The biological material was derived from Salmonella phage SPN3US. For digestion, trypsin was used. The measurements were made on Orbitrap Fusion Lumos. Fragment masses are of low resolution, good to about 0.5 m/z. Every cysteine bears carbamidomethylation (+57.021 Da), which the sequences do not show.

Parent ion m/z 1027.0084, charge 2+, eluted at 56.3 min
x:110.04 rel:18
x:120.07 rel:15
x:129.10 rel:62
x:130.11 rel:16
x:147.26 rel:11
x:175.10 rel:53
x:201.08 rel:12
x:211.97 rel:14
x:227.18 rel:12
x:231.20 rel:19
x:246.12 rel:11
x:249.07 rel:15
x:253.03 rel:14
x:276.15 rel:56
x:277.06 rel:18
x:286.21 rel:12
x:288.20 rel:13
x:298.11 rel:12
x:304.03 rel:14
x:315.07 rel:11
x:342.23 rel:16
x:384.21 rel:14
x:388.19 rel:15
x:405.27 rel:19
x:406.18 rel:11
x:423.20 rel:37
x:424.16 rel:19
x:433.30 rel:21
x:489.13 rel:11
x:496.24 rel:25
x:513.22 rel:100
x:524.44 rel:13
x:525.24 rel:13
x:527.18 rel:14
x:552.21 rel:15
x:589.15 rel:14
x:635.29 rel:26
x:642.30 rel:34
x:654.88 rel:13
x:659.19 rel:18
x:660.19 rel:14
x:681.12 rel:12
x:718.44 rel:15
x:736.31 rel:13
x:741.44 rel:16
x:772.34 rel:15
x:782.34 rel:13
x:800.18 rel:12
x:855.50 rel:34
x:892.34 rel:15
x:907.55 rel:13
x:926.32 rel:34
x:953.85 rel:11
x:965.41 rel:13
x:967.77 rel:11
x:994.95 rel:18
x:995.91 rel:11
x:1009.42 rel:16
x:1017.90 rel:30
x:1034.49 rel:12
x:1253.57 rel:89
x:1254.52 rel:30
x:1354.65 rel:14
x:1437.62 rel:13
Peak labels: y1 at 175.10, b2 at 276.15, y2 at 288.20, b3-H2O at 405.27, b3 at 423.20, y4-NH3 at 496.24, y4 at 513.22, b4 at 552.21, y5 at 642.30, y6 at 741.44, a6 at 772.34, b6-H2O at 782.34, b6 at 800.18, y7 at 855.50, y8 at 926.32, b8-NH3 at 1009.42, precursor-H2O++ at 1017.90, y11 at 1253.57, y11 iso1 at 1254.52, y12 at 1354.65
ID: FKFEM[+15.9949]TPETANVEPQIR
How sure: near certain, 99%
Close rivals: -
Modified residues: oxidation on M5
Elemental formula: C91H141N23O29S
Monoisotopic mass: 2051.9986 Da
Precursor mass error: +1.8 ppm
Intensity explained: 49%
Cleavages seen: 12 of 16
From protein: Uncharacterized protein (SPN3US_0057, G5DEF0)
Taxon: Salmonella phage
Measured neutral mass: 2052.002 Da
Order not shown by the fragments: F1-K2, P7-T9, P14-Q15